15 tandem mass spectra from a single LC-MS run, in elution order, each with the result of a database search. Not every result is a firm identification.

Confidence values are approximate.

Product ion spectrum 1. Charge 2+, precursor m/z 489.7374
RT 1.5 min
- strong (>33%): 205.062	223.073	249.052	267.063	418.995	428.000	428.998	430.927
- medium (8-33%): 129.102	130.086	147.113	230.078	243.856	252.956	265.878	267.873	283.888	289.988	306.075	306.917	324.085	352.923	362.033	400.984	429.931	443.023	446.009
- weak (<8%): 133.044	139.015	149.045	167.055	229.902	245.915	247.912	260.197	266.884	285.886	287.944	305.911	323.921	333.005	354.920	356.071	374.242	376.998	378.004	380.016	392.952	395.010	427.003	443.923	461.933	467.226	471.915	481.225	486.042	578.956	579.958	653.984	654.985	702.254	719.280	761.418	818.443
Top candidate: C(cam)GSKD(cam)NIK
ID confidence: 20%
Alternatives: C(cam)GSK(cam)DNIK - 20%; none of these - 60%
What each peak is (top candidate):
147.113 → y1
129.102 → y1-H2O
130.086 → y1-NH3
481.225 → p-NH3^2+
719.280 → b6
133.044 → a1
761.418 → y6
260.197 → y2
374.242 → y3
818.443 → y7
702.254 → b6-NH3

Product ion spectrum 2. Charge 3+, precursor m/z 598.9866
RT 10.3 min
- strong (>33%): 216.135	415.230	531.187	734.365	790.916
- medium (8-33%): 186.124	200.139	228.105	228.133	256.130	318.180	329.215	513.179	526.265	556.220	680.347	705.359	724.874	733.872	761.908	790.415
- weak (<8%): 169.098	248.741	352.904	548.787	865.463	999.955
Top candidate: SKIGSTENLK(cam)HQPGGGK
ID confidence: 35%
Alternatives: none of these - 65%
What each peak is:
216.135 → b2
415.230 → y5
790.916 → y15^2+ iso1
790.415 → y15^2+
733.872 → y14^2+
705.359 → y13^2+
680.347 → y7
329.215 → b3
228.133 → b5-H2O^2+
526.265 → y6-NH3
318.180 → y4
186.124 → y2-H2O
865.463 → y8

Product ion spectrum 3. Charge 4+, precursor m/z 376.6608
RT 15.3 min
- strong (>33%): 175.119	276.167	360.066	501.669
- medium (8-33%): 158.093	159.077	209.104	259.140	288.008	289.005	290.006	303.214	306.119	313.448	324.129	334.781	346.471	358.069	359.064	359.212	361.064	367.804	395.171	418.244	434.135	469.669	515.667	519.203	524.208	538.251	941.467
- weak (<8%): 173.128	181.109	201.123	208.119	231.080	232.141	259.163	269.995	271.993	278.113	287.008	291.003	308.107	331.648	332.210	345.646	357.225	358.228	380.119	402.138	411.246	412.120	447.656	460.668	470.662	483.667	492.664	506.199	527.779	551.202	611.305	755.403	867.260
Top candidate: HADAEM(ox)TGYVVTR plus a calcium ion in place of two protons (+37.947 Da), site not determined
ID confidence: 90%
What each peak is:
175.119 → y1
276.167 → y2
434.135 → b8^2+
324.129 → b3
395.171 → b4
209.104 → b2
259.140 → y2-NH3
158.093 → y1-NH3
306.119 → b3-H2O
515.667 → b9^2+
867.260 → b8
181.109 → a2
357.225 → y3-H2O

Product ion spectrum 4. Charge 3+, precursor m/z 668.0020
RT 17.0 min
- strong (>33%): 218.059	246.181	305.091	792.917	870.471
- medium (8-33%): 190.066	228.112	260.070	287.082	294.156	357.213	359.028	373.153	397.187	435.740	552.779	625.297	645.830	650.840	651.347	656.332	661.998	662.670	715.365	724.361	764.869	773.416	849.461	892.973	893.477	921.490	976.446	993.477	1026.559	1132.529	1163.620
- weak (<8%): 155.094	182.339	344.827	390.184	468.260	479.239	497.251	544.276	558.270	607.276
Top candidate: C(cam)GSLGNIHHK(fo)PGGGQVEVK
ID confidence: 90%
What each peak is:
870.471 → y9
305.091 → b3
792.917 → y15^2+
218.059 → b2
246.181 → y2
893.477 → y17^2+ iso1
764.869 → b15^2+
1026.559 → y10
849.461 → y16^2+
892.973 → y17^2+
1163.620 → y11
435.740 → y9^2+
287.082 → b3-H2O
773.416 → y8
921.490 → y18^2+
661.998 → p-H2O^3+
190.066 → a2
650.840 → y12^2+
357.213 → y3-H2O
1132.529 → b10
976.446 → b9
294.156 → int. HK(fo)
397.187 → int. PGGGQ

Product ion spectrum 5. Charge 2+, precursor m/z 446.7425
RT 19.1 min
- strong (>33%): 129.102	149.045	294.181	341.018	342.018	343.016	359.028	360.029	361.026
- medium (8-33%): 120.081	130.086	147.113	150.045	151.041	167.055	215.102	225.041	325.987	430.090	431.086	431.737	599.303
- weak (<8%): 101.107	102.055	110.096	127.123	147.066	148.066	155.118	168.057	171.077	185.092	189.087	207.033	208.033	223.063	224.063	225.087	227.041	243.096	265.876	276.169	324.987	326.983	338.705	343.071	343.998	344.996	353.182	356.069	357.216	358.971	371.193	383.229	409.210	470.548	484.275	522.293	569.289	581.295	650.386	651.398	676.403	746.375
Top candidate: (+26)-SEKLDFK
ID confidence: 85%
Alternatives: none of these - 15%
What each peak is:
294.181 → y2
129.102 → y1-H2O
599.303 → b5
147.113 → y1
130.086 → y1-NH3
215.102 → a2
120.081 → F immonium
650.386 → y5
522.293 → y4
243.096 → b2
276.169 → y2-H2O
371.193 → b3
484.275 → b4
581.295 → b5-H2O
101.107 → K immonium
353.182 → b3-H2O
409.210 → y3
225.087 → b2-H2O
102.055 → E immonium
746.375 → b6

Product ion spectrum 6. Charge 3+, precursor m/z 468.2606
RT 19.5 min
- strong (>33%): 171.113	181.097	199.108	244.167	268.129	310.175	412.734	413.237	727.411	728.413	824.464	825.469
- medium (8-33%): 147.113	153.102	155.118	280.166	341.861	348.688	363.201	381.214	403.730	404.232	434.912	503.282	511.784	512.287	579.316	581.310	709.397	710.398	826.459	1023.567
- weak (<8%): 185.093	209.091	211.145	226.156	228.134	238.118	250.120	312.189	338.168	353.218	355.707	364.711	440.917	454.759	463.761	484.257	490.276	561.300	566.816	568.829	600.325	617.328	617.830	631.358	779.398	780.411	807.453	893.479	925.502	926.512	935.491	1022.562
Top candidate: TPS(-h2o)LPTPPTREPK
ID confidence: 65%
Alternatives: T(-h2o)PSLPTPPTREPK - 25%
What each peak is (top candidate):
199.108 → b2
412.734 → y7^2+
727.411 → y6
171.113 → a2
268.129 → b3
244.167 → y2
824.464 → y7
181.097 → b2-H2O
512.287 → y4-NH3
147.113 → y1
381.214 → b4
280.166 → int. PS(-h2o)L
579.316 → b6
709.397 → y6-H2O
511.784 → y9^2+
403.730 → y7-H2O^2+
363.201 → b4-H2O
250.120 → b3-H2O
226.156 → y2-H2O
353.218 → a4
561.300 → b6-H2O
1022.562 → y9
211.145 → int. LP
925.502 → y8

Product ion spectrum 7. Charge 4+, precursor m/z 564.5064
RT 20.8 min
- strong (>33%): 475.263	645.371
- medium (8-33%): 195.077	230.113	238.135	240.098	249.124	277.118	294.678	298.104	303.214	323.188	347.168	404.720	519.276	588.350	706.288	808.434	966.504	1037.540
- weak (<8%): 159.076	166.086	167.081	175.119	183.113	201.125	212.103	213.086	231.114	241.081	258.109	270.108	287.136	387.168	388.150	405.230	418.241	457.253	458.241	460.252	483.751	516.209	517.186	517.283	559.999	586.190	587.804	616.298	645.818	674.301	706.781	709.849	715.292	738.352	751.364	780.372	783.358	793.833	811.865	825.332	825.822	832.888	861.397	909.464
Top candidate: QEFEVM(ox)ED(cam)HAGTYGLGDRK
ID confidence: 40%
Alternatives: QEFEVM(ox)E(cam)DHAGTYGLGDRK - 30%; none of these - 30%
What each peak is (top candidate):
475.263 → y4
645.371 → y6
277.118 → int. EF
588.350 → y5
303.214 → y2
249.124 → int. EF-CO
323.188 → y6^2+
808.434 → y7
238.135 → y4^2+
294.678 → y5^2+
230.113 → a2
240.098 → b2-H2O
519.276 → y10^2+
966.504 → y9
1037.540 → y10
404.720 → y7^2+
418.241 → y3
388.150 → b3-NH3
258.109 → b2
715.292 → b12-H2O^2+
587.804 → y11^2+
516.209 → b4-H2O
738.352 → y13^2+
241.081 → b2-NH3
811.865 → y14^2+
825.332 → b14-H2O^2+
159.076 → int. GT
586.190 → int. M(ox)ED(cam)H
825.822 → b14-NH3^2+
457.253 → y4-H2O
458.241 → y4-NH3
559.999 → p-H2O^4+
861.397 → y15^2+
387.168 → b3-H2O
483.751 → y9^2+

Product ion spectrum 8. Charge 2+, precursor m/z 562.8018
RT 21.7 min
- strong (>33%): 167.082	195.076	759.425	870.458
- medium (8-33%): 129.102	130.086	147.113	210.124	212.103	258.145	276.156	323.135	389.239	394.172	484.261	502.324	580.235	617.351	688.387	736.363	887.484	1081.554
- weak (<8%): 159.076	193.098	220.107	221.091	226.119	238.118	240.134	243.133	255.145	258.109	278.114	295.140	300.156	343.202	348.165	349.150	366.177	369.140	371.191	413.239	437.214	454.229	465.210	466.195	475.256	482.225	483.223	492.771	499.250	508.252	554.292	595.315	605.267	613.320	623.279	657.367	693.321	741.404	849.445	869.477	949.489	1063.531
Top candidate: AS(-h2o)PQAADLLEK
ID confidence: 85%
Alternatives: none of these - 15%
What each peak is:
167.082 → int. S(-h2o)P
759.425 → y7
870.458 → y8-NH3
887.484 → y8
688.387 → y6
147.113 → y1
258.145 → y2-H2O
484.261 → y9-NH3^2+
276.156 → y2
129.102 → y1-H2O
502.324 → y4
130.086 → y1-NH3
389.239 → y3
210.124 → a3
617.351 → y5
736.363 → b8
623.279 → b7
869.477 → y8-H2O
371.191 → int. AADL
226.119 → int. PQ
295.140 → int. S(-h2o)PQ
492.771 → y9^2+
437.214 → b5
366.177 → b4
238.118 → b3
349.150 → b4-NH3
300.156 → int. ADL
258.109 → int. AAD
849.445 → b9
413.239 → int. ADLL
508.252 → b6
483.223 → int. PQAAD
554.292 → p-NH3^2+
348.165 → b4-H2O
243.133 → int. LE
220.107 → b3-H2O
605.267 → b7-H2O

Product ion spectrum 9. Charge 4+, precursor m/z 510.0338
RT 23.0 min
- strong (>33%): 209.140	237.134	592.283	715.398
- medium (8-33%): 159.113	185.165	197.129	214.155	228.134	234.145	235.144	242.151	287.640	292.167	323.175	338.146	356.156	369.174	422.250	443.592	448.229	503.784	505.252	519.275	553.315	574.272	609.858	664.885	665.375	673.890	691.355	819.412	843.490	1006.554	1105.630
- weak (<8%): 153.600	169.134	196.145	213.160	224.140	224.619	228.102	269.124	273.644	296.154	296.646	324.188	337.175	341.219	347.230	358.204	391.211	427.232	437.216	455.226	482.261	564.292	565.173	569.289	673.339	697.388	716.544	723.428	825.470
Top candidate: HVPGGGSVQIVYKPVD(cam)LSK
ID confidence: 90%
What each peak is:
715.398 → y6
237.134 → b2
592.283 → b7
209.140 → a2
574.272 → b7-H2O
665.375 → y11-NH3^2+
1006.554 → y8
609.858 → y10^2+
843.490 → y7
553.315 → y9^2+
292.167 → int. YK
214.155 → int. QI-CO
356.156 → int. PGGGS
1105.630 → y9
673.890 → y11^2+
505.252 → b6
664.885 → y11-H2O^2+
185.165 → int. IV-CO
287.640 → b7-H2O^2+
422.250 → y7^2+
234.145 → y2
242.151 → int. QI
691.355 → b8
197.129 → int. VP
519.275 → y4
448.229 → b5
503.784 → y8^2+
819.412 → b9
228.134 → int. VQ
482.261 → int. PVD(cam)L
391.211 → b4
337.175 → b8-H2O^2+
213.160 → int. IV
341.219 → int. VQI
673.339 → b8-H2O
296.646 → b7^2+
269.124 → int. PGGG
358.204 → y6^2+
564.292 → b16^3+
347.230 → y3
723.428 → y12^2+
697.388 → y6-H2O
455.226 → int. PGGGSV
224.619 → b5^2+
825.470 → y7-H2O
169.134 → int. VP-CO

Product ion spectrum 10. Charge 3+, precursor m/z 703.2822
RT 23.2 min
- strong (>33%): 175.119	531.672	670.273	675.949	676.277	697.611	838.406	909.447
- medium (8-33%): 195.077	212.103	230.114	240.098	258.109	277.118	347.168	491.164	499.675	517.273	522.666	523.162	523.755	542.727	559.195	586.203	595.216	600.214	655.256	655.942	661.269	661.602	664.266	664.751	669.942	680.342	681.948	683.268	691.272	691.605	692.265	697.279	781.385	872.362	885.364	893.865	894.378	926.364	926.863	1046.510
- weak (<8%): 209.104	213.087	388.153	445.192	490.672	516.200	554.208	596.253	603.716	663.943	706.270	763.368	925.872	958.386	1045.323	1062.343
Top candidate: QEFEVM(ox)EDHAGTYGLGDR and a calcium ion in place of two protons (+37.947 Da), position not fixed by the fragments
ID confidence: 90%
What each peak is:
175.119 → y1
838.406 → y8
909.447 → y9
697.611 → p-NH3^3+
1046.510 → y10
680.342 → y6
697.279 → p-H2O^3+
517.273 → y5
230.114 → a2
258.109 → b2
240.098 → b2-H2O
781.385 → y7
523.755 → y10^2+
681.948 → p-CH4SO^3+
347.168 → y3
277.118 → int. EF
925.872 → y16^2+
763.368 → y7-H2O
1062.343 → b8
388.153 → b3-NH3
209.104 → int. HA
1045.323 → b8-NH3

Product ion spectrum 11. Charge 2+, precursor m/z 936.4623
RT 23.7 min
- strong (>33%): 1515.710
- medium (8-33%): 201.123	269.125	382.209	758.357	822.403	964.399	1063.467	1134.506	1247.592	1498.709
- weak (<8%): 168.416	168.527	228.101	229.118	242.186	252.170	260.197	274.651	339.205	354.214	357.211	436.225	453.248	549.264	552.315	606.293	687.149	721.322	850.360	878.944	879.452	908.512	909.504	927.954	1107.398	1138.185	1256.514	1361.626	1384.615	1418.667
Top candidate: DLKPGNLAVNED(cam)C(cam)ELK
ID confidence: 35%
Alternatives: DLKPGNLAVNEDC(cam)E(cam)LK - 35%; none of these - 30%
What each peak is (top candidate):
1515.710 → y13
964.399 → y7
1134.506 → y9
822.403 → y14^2+
201.123 → a2
758.357 → y13^2+
1063.467 → y8
1247.592 → y10
382.209 → int. PGNL
269.125 → int. PGN
453.248 → int. PGNLA
1418.667 → y12
260.197 → y2
927.954 → p-NH3^2+
242.186 → y2-H2O
850.360 → y6
339.205 → b3-H2O
879.452 → y15^2+ iso1
549.264 → y4
552.315 → int. PGNLAV
1361.626 → y11
721.322 → y5
878.944 → y15^2+
908.512 → b9
357.211 → b3
229.118 → b2

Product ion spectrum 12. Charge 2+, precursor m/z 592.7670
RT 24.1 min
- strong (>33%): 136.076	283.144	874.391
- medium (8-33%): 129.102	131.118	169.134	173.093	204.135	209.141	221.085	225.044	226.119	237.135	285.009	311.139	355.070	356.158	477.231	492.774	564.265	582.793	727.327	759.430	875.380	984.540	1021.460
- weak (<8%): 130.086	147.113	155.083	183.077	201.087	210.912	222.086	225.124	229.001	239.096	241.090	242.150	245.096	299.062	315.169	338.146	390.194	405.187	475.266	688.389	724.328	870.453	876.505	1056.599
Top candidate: YFFYSSGE(cam)K
ID confidence: 75%
Alternatives: none of these - 25%
What each peak is:
136.076 → Y immonium
283.144 → a2
874.391 → y7
564.265 → y5
311.139 → b2
727.327 → y6
129.102 → y1-H2O
477.231 → y4
1021.460 → y8
390.194 → y3
147.113 → y1
130.086 → y1-NH3
315.169 → y2-H2O

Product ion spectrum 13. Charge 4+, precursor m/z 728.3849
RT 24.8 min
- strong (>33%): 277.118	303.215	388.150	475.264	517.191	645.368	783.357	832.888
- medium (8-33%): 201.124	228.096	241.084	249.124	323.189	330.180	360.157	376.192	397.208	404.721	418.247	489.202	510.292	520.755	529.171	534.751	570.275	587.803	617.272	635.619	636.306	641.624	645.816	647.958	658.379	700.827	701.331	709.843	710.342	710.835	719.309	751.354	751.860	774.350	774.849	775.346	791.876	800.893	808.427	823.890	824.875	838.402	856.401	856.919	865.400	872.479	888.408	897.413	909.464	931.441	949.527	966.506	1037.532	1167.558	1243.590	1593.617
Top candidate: C(cam)GSKDNIK(fo)HVPGGGSVQIVYKPVDLSK
ID confidence: 35%
Alternatives: none of these - 65%
What each peak is:
475.264 → y8^2+
645.368 → y11^2+
872.479 → y17^2+
658.379 → y6
775.346 → b7
931.441 → b8
534.751 → b9^2+
949.527 → y8
1167.558 → b10

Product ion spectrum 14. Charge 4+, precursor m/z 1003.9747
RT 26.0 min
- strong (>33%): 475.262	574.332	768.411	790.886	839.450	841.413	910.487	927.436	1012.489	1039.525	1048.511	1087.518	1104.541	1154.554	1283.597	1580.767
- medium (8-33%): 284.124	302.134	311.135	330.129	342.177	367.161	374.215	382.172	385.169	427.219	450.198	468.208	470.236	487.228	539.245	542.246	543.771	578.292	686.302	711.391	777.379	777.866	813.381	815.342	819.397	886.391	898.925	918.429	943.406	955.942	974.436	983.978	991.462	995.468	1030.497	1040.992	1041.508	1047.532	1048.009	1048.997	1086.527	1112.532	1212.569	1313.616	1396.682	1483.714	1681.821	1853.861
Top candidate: QAAAQPH(cam)TEIPEGTTAEEAGIGDTPSLEDEAAGHVTQAR
ID confidence: 40%
Alternatives: QAAAQPHTE(cam)IPEGTTAEEAGIGDTPSLEDEAAGHVTQAR - 30%; none of these - 30%
What each peak is (top candidate):
790.886 → y15^2+
927.436 → y18^2+
1087.518 → b10-NH3
1012.489 → y20^2+
1580.767 → y15
475.262 → y4
768.411 → y7
1104.541 → b10
841.413 → y16^2+
1048.511 → y21^2+ iso1
1283.597 → y12
839.450 → y8
1154.554 → y11
574.332 → y5
1039.525 → y10
910.487 → y9
1048.009 → y21^2+
284.124 → int. PEG
711.391 → y6
983.978 → y19^2+
918.429 → y18-H2O^2+
974.436 → b9-NH3
330.129 → int. AEE
898.925 → y17^2+
374.215 → y3
1853.861 → y18
991.462 → b9
1483.714 → y14
542.246 → int. PSLED
1313.616 → y26^2+
1396.682 → y13
1086.527 → b10-H2O
487.228 → b9-H2O^2+
385.169 → int. PEGT
1112.532 → y22^2+
1681.821 → y16
342.177 → b4
470.236 → b5
427.219 → int. PSLE
1212.569 → y24^2+
995.468 → b19^2+
543.771 → b10-H2O^2+
302.134 → int. TAE

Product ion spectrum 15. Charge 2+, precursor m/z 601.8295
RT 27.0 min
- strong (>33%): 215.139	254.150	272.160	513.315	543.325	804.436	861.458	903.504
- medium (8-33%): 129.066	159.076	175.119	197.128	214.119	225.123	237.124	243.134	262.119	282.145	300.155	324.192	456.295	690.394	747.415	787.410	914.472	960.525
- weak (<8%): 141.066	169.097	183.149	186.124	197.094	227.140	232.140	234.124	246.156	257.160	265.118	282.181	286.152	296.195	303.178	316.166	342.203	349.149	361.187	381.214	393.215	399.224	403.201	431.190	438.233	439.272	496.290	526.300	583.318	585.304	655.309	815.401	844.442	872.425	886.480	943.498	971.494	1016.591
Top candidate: E(cam)IVNFSPIAR
ID confidence: 55%
Alternatives: (cam)-EIVNFSPIAR - 20%; none of these - 25%
What each peak is (top candidate):
903.504 → y8
272.160 → a2
804.436 → y7
543.325 → y5
690.394 → y6
456.295 → y4
214.119 → int. VN
282.145 → b2-H2O
159.076 → a1
300.155 → b2
175.119 → y1
787.410 → y7-NH3
262.119 → int. NF
234.124 → int. NF-CO
381.214 → b3-H2O
886.480 → y8-NH3
361.187 → int. VNF
186.124 → int. VN-CO
246.156 → y2
1016.591 → y9
349.149 → int. NFS
526.300 → y5-NH3
399.224 → b3
282.181 → int. PIA

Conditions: Sample organism: Homo sapiens. The sample: treatment: GSK3 beta + SAPK4 (MAPK13) + CK1 delta kinases. The peptides result from digestion with trypsin. The mass spectrometer used was Orbitrap Exploris 480, with HCD as the fragmentation method.